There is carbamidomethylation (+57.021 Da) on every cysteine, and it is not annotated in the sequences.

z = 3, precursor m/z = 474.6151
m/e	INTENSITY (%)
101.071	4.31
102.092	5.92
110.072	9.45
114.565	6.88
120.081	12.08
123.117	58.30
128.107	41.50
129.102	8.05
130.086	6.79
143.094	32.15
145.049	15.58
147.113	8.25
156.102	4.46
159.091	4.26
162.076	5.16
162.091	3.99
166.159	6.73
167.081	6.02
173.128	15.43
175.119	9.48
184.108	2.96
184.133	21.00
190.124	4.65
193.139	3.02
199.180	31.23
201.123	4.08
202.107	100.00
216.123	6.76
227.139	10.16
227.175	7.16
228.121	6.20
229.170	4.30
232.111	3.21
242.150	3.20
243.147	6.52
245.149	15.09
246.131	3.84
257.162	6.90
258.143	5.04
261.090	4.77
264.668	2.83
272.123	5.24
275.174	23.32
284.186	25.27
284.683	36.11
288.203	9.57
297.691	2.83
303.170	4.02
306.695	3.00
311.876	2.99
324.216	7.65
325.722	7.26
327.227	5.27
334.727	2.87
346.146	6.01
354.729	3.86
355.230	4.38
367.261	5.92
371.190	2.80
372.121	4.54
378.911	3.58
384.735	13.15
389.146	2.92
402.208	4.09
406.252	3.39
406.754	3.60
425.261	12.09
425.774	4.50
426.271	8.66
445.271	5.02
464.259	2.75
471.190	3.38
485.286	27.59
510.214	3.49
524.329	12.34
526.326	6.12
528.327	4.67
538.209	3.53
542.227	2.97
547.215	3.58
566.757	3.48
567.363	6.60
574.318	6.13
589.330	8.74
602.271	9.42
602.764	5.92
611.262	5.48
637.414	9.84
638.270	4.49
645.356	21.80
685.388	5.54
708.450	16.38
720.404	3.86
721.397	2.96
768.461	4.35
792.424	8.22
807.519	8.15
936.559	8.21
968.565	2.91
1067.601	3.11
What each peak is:
* 175.119 = y1
* 288.203 = y2
* 425.261 = y3
* 524.329 = y4
* 637.414 = y5
* 708.450 = y6
* 354.729 = y6 2+
* 807.519 = y7
* 936.559 = y8
* 1067.601 = y9
* 227.175 = b2
* 355.230 = b3
* 589.330 = y10-H2O 2+
* 199.180 = a2
* 101.071 = imm(Q)
* 110.072 = imm(H)
Best hit: LIQMEVALVHIR, probability 99%
Calculated monoisotopic mass: 1420.8224 Da | Error: +0.7 ppm | Explained intensity: 17% | Bonds covered: 10 of 11 | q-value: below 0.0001 | Source protein: 2',5'-phosphodiesterase 12 (Pde12, Q3TIU4) | Protein positions: 467-478 | Residues whose order the peaks leave open: none

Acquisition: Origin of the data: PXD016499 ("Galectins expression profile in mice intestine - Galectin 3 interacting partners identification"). Taxon: Mus musculus. Sample details: strain: C57BL/6; material: jejunum enterocytes. Peptides were produced with trypsin as the protease. Peptides were fragmented with HCD.